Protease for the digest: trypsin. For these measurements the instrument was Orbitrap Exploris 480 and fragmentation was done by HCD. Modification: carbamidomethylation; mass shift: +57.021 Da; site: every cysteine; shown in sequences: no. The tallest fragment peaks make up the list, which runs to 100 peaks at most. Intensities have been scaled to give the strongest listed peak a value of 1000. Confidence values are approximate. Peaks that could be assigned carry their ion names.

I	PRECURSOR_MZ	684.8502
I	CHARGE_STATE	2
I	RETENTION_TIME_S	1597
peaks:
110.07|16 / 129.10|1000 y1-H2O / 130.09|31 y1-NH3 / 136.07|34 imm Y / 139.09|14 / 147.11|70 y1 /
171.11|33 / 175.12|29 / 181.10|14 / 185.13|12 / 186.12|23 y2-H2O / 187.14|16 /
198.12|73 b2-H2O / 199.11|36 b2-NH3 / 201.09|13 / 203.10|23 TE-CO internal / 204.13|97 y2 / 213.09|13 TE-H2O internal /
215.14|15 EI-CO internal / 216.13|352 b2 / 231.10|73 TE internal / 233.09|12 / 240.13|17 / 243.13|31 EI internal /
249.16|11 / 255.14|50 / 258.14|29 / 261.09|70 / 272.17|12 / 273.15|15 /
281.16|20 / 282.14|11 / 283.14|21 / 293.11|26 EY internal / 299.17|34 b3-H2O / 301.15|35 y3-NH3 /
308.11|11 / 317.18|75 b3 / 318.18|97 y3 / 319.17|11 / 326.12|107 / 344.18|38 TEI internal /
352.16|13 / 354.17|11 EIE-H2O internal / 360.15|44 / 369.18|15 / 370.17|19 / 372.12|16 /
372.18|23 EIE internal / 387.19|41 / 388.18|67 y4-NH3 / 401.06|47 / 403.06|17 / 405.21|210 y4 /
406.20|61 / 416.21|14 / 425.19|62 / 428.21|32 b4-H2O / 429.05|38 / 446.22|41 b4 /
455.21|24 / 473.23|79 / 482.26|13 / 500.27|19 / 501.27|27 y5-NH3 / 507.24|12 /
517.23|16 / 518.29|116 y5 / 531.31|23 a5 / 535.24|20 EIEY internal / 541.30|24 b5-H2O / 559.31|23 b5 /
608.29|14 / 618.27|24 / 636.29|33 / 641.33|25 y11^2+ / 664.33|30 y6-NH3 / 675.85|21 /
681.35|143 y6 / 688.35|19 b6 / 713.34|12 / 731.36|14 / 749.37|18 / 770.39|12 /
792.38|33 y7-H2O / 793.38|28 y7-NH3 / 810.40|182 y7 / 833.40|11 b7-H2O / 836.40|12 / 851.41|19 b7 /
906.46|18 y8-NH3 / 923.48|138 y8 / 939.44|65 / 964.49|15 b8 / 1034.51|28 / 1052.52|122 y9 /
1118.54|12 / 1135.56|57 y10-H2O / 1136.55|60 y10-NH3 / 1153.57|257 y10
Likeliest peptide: SKTEIEYLSNGK
Assignment confidence: very strong, 99%
Modifications: none; Matched intensity: 74%; Observed mass: 1367.686 Da; Order not fixed by the main ion series: none